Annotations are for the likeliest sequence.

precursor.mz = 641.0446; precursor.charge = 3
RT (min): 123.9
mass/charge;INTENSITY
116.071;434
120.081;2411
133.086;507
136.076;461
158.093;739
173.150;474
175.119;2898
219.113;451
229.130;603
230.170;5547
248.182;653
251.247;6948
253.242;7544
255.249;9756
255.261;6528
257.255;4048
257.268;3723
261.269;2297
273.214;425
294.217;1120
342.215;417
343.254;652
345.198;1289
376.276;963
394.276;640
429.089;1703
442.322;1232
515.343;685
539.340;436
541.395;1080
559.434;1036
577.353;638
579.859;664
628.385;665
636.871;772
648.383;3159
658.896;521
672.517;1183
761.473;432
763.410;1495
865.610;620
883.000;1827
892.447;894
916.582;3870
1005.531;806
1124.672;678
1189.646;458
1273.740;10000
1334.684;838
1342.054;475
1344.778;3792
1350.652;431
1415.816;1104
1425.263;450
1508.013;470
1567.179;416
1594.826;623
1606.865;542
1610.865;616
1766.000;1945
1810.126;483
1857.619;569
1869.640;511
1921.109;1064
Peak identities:
175.119	y1 +R
648.383	y6
763.410	y7 +D
892.447	y8 +E
1005.531	y9 +I
1334.684	y12 +ISE
294.217	b1++ +(tmt)-K(tmt)
394.276	b3++ +IS
916.582	b4 +E
515.343	b5++ +I
579.859	b6++ +E
1273.740	b7 +D
1344.778	b8 +A
1415.816	b9 +A
158.093	y1-NH3
229.130	y2-NH3
342.215	y3-NH3
559.434	a1
672.517	a2
1921.109	parent
120.081	immonium F
230.170	cleaved tag
Candidate sequences:
#1 (tmt)-K(tmt)ISEIEDAAFLAR (99%)
Modifications: a TMT 6/10/11-plex tag on the N-terminus and a TMT 6/10/11-plex tag on K1 | Chemical formula: C81[13C]8H147N19[15N]2O25 | Error: +1.7 ppm | Taxon: Cyprinodon variegatus

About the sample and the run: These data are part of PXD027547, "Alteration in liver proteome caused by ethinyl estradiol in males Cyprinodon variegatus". The biological source of the sample is Cyprinodon variegatus. Conditions of this sample: run type: fraction series; material: liver; sex: male; TMT mix: 5 ethinyl estradiol 100 ng/L pools and 5 solvent control (DMSO) pools; time: 7 days exposure. Proteins were subjected to digestion with trypsin. MS/MS acquired on LTQ Orbitrap Elite.